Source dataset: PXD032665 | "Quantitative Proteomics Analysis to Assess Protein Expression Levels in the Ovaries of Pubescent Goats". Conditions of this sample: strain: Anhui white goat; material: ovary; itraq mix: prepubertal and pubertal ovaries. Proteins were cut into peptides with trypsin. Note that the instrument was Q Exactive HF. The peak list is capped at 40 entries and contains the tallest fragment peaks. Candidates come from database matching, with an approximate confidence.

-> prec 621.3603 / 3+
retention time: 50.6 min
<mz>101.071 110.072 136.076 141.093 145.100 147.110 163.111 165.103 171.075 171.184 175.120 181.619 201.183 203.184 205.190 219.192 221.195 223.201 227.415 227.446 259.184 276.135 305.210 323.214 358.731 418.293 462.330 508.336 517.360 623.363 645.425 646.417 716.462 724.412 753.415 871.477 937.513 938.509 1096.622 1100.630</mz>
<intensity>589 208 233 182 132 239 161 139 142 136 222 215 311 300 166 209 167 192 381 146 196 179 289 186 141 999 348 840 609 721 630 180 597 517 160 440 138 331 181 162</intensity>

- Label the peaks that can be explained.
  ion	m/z
y2	623.363
y3	724.412
y4	871.477
b1	418.293
b2	517.360
b3	645.425
b4	716.462
immonium Q	101.071
intact tag	305.210

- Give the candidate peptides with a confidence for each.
  (+304.21)-LVQAFQFTD(+57.02)K(+304.21)
ID confidence: highly likely
Runners-up: nothing close

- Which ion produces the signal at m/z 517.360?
  What appears at m/z 517.360 is b2, namely the first 2 residues (LV), charge 1+.

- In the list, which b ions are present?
  b1, b2, b3 and b4.

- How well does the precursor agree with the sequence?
  By calculation the m/z is 621.3592, which means an error of +1.7 ppm.